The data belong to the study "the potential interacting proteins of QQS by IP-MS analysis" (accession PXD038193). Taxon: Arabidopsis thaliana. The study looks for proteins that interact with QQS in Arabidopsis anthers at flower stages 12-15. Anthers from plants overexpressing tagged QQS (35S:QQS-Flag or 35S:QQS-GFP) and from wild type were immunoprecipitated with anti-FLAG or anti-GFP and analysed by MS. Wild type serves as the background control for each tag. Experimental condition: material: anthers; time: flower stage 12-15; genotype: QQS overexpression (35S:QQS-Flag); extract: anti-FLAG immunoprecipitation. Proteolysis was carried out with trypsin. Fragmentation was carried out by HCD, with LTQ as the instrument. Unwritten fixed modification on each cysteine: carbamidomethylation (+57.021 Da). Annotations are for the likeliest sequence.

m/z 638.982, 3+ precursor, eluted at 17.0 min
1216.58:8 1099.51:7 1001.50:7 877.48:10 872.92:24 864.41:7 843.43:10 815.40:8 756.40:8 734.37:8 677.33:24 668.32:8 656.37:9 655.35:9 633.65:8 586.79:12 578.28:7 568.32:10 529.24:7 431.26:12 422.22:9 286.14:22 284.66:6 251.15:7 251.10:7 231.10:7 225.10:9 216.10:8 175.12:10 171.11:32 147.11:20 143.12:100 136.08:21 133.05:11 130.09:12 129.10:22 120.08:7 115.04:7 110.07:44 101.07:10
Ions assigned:
101.07 → immonium Q
110.07 → immonium H
129.10 → y1-H2O
130.09 → y1-NH3
136.08 → immonium Y
143.12 → a2
147.11 → y1
171.11 → b2
216.10 → internal SQ
225.10 → internal HS
251.15 → internal LH
284.66 → y5²⁺
286.14 → b3
422.22 → y8²⁺
431.26 → y4
529.24 → internal DYLH
568.32 → y5
655.35 → y6
668.32 → y13-H2O²⁺
677.33 → y13²⁺
756.40 → y7
815.40 → y15²⁺
843.43 → y8
872.92 → y16²⁺
1001.50 → y10
1216.58 → y12
Leading candidate: GLDYLHSQGTSTSHGNIK
Match confidence: confident
Other candidates: none
PTMs: none
Chemical formula: C81H127N25O29
Intensity explained: 80%
Bond coverage: 11 of 17
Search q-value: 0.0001
Residues whose order the peaks leave open: G1-L2, Y4-L5, S7-Q8, G9-T10, G15-I17